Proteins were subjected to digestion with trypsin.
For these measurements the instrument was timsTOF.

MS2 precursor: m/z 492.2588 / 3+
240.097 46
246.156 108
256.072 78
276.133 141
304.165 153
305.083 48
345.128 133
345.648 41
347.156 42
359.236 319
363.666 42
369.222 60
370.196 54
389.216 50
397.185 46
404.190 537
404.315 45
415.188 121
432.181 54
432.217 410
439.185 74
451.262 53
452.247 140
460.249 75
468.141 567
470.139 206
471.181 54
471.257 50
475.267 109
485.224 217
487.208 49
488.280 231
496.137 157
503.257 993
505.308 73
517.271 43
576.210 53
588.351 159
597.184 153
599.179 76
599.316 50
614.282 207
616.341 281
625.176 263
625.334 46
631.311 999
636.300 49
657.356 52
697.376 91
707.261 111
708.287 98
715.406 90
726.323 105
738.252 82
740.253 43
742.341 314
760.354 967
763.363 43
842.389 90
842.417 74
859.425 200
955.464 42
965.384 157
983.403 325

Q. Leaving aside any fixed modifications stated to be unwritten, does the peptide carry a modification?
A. No, none.

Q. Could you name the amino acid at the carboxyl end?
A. Arginine (R).

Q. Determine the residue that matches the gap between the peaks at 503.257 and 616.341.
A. The spacing of 113.084 matches leucine or isoleucine (L/I), whose residue mass is 113.084.

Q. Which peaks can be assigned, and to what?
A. y3 +QER (432.217), y5 +QA (631.311), y6 +E (760.354), y7 +V (859.425), b2 +FQ (276.133), b3 +Q (404.190), b4 +V (503.257), b5 +L (616.341), b6 +V (715.406), y3-NH3 (415.188), y5-NH3 (614.282), y6-H2O (742.341), y7-NH3 (842.389), b5-NH3 (599.316), a4 (475.267), a5 (588.351)

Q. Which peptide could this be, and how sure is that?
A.
  FQQVLVEQAQER | almost certain, 99%